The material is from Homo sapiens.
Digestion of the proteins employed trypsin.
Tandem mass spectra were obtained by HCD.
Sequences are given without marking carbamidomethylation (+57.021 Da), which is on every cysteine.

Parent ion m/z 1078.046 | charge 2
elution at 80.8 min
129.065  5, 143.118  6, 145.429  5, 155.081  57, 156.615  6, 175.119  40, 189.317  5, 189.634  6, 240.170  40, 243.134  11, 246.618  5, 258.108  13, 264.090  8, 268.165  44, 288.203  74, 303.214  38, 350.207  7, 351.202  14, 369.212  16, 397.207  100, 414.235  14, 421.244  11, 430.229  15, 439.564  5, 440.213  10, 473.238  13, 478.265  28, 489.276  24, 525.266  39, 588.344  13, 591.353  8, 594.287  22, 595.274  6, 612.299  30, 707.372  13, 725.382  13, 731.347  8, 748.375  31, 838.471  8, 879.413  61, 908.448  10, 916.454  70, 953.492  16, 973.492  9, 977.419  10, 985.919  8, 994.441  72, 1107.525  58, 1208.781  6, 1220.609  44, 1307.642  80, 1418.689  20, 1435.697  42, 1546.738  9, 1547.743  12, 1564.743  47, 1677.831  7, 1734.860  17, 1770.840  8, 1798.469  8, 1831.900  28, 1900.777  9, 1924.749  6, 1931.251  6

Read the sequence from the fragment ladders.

A precursor at m/z 1078.046 with charge 2+ means a neutral mass of 2154.077 Da.

y-ion series, C-terminus onward, starting at 19.018 (water plus a proton):
y1 175.119: +156.101 = R
y2 303.214: +128.095 = K
y ion 489.276: +186.062 = a gap consistent with W, or A + D, or E + G
y ion 588.344: +99.068 = V
y ion 748.375: +160.031 = C(+57.02)
y ion 879.413: +131.038 = M
y ion 994.441: +115.028 = D
y ion 1107.525: +113.084 = L/I
y ion 1220.609: +113.084 = L/I
y ion 1307.642: +87.033 = S
y ion 1435.697: +128.055 = Q
y ion 1564.743: +129.046 = E
y ion 1677.831: +113.088 = L/I
y ion 1734.860: +57.029 = G
y ion 1831.900: +97.040 = P
Interval from the last y ion to the full peptide (MH+): 323.18 = an unassigned stretch

b series read N-terminus first; origin at a proton (1.007):
b ion 421.244: +420.237 = an unassigned stretch
b ion 478.265: +57.021 = G
b ion 591.353: +113.088 = L/I

That gives [323.18]PGLEQSLLDMCV[186.062]KR; these steps do not settle the rest. Each L may be isoleucine.

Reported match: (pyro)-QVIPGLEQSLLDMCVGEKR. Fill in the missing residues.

Gap 323.18 -> (pyro)-QVI (323.185)
Gap 186.062 -> GE (186.064)
Calculated mass 2154.081 Da; observed 2154.077 Da.

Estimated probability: 99%
Peak labels:
int PG: 155.081
y1: 175.119
int LE: 243.134
int EQ: 258.108
int IPG: 268.165
y2: 303.214
int PGLE: 397.207
int VGEK: 414.235
b4: 421.244
b5: 478.265
y4: 489.276
int PGLEQ: 525.266
y5: 588.344
b6: 591.353
int PGLEQS: 612.299
y6-NH3: 731.347
y6: 748.375
y7: 879.413
y16++: 916.454
y8-NH3: 977.419
y8: 994.441
y9: 1107.525
y10: 1220.609
y11: 1307.642
y12: 1435.697
y13-H2O: 1546.738
y13-H2O isotope: 1547.743
y13: 1564.743
y14: 1677.831
y15: 1734.860
y16: 1831.900